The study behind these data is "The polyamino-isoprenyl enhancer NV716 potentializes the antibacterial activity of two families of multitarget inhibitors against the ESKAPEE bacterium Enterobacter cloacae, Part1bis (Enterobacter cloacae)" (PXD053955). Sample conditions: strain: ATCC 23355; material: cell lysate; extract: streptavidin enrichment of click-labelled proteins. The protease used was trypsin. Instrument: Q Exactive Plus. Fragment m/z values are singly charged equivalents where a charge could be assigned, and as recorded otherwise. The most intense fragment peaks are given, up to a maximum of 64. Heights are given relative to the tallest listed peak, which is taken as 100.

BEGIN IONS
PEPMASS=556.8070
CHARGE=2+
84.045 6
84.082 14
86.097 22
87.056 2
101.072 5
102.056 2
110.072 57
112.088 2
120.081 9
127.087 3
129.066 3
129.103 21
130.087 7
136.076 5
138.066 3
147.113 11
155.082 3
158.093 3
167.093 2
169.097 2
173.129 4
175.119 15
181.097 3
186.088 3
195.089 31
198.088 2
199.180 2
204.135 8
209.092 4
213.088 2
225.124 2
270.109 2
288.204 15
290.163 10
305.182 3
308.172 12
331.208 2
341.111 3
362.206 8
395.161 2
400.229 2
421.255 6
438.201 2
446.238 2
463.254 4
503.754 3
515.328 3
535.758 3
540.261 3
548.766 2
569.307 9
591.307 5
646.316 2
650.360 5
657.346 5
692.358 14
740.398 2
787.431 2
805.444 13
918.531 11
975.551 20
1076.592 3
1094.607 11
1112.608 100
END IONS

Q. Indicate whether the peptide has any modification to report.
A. Nope.

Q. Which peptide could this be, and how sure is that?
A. HGLITGATGTGK
Estimated confidence: high

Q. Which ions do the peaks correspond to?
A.
| m/z | ion |
|---|---|
| 1112.608 | precursor |
| 110.072 | Imm-H |
| 195.089 | b2 |
| 86.097 | Imm-L/I |
| 129.103 | y1-H2O |
| 975.551 | y11 |
| 84.082 | Imm-K-NH3 |
| 692.358 | y8 |
| 805.444 | y9 |
| 308.172 | b3 |
| 147.113 | y1 |
| 918.531 | y10 |
| 290.163 | b6 2+ |
| 204.135 | y2 |
| 362.206 | y4 |
| 130.087 | y1-NH3 |
| 421.255 | b4 |
| 101.072 | GA-CO internal |
| 591.307 | y7 |
| 650.360 | b7 |
| 463.254 | y5 |
| 129.066 | GA internal |
| 305.182 | y3 |
| 167.093 | a2 |
| 446.238 | b10-H2O 2+ |
| 787.431 | y9-H2O |

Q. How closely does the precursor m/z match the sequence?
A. The mass error is +0.8 ppm, as the calculated m/z is 556.8066.

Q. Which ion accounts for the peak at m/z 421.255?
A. The signal at m/z 421.255 corresponds to b4, namely the first 4 residues (HGLI), charge 1+.

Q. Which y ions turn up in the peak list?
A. y1, y2, y3, y4, y5, y7, y8, y9, y10 and y11.